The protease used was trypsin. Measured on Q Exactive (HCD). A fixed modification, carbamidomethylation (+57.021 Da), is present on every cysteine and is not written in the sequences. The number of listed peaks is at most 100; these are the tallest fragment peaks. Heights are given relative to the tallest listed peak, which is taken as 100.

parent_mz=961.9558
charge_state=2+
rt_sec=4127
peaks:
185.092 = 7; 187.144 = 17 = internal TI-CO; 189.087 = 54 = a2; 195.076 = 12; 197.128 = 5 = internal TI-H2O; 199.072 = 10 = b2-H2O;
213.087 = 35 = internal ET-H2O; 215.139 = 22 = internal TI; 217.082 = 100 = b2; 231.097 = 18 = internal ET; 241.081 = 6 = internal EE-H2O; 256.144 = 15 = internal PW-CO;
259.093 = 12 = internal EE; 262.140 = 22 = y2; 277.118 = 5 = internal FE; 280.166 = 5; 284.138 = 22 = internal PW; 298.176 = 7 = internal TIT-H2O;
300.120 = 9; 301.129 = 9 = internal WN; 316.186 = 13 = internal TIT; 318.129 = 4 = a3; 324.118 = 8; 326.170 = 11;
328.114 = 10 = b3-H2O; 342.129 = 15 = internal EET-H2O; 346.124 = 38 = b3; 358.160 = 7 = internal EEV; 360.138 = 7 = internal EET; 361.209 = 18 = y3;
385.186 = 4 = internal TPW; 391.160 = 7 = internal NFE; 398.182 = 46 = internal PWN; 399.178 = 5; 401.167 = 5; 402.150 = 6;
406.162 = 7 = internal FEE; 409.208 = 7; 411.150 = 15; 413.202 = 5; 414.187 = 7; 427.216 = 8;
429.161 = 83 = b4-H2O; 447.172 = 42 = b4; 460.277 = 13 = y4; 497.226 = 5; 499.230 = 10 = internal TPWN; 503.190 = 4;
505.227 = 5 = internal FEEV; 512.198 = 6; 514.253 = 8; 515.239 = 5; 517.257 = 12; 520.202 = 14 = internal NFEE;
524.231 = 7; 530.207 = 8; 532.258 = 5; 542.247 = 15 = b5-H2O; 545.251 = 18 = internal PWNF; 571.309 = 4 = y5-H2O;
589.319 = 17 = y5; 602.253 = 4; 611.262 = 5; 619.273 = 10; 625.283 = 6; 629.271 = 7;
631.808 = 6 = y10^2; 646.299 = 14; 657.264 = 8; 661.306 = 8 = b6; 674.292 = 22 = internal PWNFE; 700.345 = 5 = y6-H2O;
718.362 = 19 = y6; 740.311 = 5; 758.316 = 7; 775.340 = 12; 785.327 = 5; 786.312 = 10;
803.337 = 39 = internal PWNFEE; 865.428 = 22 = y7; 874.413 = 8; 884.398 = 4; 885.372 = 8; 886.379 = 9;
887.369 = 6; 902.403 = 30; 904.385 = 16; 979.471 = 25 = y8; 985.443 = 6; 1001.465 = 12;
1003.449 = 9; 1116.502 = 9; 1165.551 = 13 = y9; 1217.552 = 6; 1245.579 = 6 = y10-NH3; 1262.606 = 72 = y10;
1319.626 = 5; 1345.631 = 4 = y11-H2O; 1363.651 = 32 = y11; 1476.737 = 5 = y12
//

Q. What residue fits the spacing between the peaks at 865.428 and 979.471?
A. The difference is 114.043, which corresponds to asparagine (N), residue mass 114.043.

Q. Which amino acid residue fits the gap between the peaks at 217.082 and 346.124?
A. The spacing comes out at 129.042. That corresponds to glutamate (E), residue mass 129.043.

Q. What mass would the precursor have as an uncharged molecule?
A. The expression (m/z − 1.00728) × 2 evaluates to 1921.897 Da.

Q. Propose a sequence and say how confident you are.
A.
1. SEETITPWNFEEVVDK 0.99

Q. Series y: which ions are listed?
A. y2, y3, y4, y5, y6, y7, y8, y9, y10, y11 and y12.

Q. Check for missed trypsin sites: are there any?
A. No, none.

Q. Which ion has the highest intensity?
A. The ion b2 gives the peak at m/z 217.082; it corresponds to the first 2 residues (SE), charge 1+.